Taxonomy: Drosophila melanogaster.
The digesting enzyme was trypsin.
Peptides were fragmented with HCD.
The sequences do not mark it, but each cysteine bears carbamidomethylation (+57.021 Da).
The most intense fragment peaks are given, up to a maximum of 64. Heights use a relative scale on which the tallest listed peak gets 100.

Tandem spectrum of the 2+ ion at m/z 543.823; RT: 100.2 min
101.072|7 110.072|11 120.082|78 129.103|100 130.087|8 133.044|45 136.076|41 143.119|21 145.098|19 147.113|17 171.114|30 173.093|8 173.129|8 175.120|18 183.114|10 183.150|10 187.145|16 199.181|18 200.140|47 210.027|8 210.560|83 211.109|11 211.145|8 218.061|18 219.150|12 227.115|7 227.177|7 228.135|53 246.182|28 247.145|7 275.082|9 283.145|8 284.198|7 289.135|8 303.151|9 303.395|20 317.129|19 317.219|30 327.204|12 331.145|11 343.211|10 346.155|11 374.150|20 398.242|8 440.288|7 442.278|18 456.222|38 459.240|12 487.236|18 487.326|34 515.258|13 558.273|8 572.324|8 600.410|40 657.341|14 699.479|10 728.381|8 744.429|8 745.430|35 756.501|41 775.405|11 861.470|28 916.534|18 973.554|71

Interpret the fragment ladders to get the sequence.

From precursor m/z 543.823 and charge 2+, the neutral mass comes to 1085.631 Da.

y ions in order from the C-terminus, measured from water plus a proton (19.018):
y2 246.182: +227.164 = maybe K + V; order not shown
y3 317.219: +71.037 = A
y5 487.326: +170.107 = maybe A + V, or G + L/I; order not shown
y6 600.410: +113.084 = L/I
y7 699.479: +99.069 = V
y8 756.501: +57.022 = G
y9 916.534: +160.033 = C(+57.02)
y10 973.554: +57.020 = G
Spacing between the final y ion and MH+: 113.08 = L/I

b ladder (N-terminus first), start = proton (1.007):
b2 171.114: +170.107 = maybe A + V, or G + L/I; order not shown
b3 331.145: +160.031 = C(+57.02)
b? 487.236: +156.091 = maybe R, or G + V; order not shown
b? 657.341: +170.105 = maybe A + V, or G + L/I; order not shown

The complement of y 487.326 lies 57.02 from b 657.341: G
The complement of y 317.219 lies 113.09 from b 657.341: L/I

What the steps support is LGCGVLGLA[227.164 Da]; they leave the rest open. Read L as L or I.

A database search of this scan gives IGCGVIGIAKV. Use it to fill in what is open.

The gap of 227.164 is KV, calculated 227.163.
Whole peptide: calculated 1085.627 Da, measured 1085.631.

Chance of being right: 99%
Peak identities: y2 = 246.182, y3 = 317.219, y5 = 487.326, y6 = 600.410, y7 = 699.479, y8 = 756.501, y9 = 916.534, y10 = 973.554, b2 = 171.114, b3 = 331.145, b5 = 487.236, b7 = 657.341, a2 = 143.119, a3 = 303.151, a5 = 459.240, GCG internal = 275.082, IGI internal = 284.198, CGV internal = 317.129, GVIG internal = 327.204, GCGV internal = 374.150, imm. C(cam) = 133.044